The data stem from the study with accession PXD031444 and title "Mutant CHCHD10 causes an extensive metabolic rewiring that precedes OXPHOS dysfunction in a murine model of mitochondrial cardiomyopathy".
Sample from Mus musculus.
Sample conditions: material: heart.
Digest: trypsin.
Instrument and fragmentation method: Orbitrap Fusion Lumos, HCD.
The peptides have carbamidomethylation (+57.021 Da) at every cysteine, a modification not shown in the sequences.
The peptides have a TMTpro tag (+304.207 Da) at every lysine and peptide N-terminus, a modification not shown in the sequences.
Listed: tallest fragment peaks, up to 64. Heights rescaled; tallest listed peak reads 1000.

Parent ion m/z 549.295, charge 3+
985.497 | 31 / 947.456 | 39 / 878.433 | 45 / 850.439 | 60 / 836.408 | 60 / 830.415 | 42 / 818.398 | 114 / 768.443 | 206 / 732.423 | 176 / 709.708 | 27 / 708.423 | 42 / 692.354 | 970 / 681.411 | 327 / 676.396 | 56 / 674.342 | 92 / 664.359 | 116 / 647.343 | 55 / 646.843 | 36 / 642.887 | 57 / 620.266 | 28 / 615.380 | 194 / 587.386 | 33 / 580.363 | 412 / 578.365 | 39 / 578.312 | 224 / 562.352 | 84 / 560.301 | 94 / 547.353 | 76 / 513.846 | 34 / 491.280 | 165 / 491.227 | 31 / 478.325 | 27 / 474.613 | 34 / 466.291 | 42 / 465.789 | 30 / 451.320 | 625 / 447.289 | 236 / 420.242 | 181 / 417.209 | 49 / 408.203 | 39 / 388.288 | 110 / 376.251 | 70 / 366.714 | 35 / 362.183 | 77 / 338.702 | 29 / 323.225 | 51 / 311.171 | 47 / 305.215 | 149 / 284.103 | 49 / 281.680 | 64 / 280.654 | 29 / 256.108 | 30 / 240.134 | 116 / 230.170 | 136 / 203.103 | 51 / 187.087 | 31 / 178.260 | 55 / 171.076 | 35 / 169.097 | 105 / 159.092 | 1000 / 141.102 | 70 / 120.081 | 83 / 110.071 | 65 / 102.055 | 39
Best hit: DASNWSTEK, confident, 99%
Modified residues: only the fixed ones; Monoisotopic mass: 1644.8604 Da; Intensity explained: 63%; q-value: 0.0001; Protein match: Activator of 90 kDa heat shock protein ATPase homolog 1 (Ahsa1, Q8BK64); Location: 31-39; Organism: Mus musculus
Fragment assignments:
985.497 | 31 (?) / 947.456 | 39 (b6-H2O) / 878.433 | 45 (b5) / 850.439 | 60 (a5) / 836.408 | 60 (?) / 830.415 | 42 (?) / 818.398 | 114 (?) / 768.443 | 206 (y4) / 732.423 | 176 (?) / 709.708 | 27 (?) / 708.423 | 42 (?) / 692.354 | 970 (b4) / 681.411 | 327 (y3) / 676.396 | 56 (?) / 674.342 | 92 (b4-H2O) / 664.359 | 116 (a4) / 647.343 | 55 (?) / 646.843 | 36 (?) / 642.887 | 57 (?) / 620.266 | 28 (?) / 615.380 | 194 (?) / 587.386 | 33 (?) / 580.363 | 412 (y2) / 578.365 | 39 (?) / 578.312 | 224 (b3) / 562.352 | 84 (y2-H2O) / 560.301 | 94 (b3-H2O) / 547.353 | 76 (?) / 513.846 | 34 (?) / 491.280 | 165 (b2) / 491.227 | 31 (?) / 478.325 | 27 (?) / 474.613 | 34 (?) / 466.291 | 42 (?) / 465.789 | 30 (?) / 451.320 | 625 (y1) / 447.289 | 236 (?) / 420.242 | 181 (b1) / 417.209 | 49 (?) / 408.203 | 39 (?) / 388.288 | 110 (?) / 376.251 | 70 (?) / 366.714 | 35 (?) / 362.183 | 77 (?) / 338.702 | 29 (?) / 323.225 | 51 (?) / 311.171 | 47 (?) / 305.215 | 149 (intact tag) / 284.103 | 49 (?) / 281.680 | 64 (y2-H2O(2+)) / 280.654 | 29 (?) / 256.108 | 30 (?) / 240.134 | 116 (?) / 230.170 | 136 (?) / 203.103 | 51 (?) / 187.087 | 31 (?) / 178.260 | 55 (?) / 171.076 | 35 (?) / 169.097 | 105 (?) / 159.092 | 1000 (Imm-W) / 141.102 | 70 (?) / 120.081 | 83 (?) / 110.071 | 65 (?) / 102.055 | 39 (Imm-E)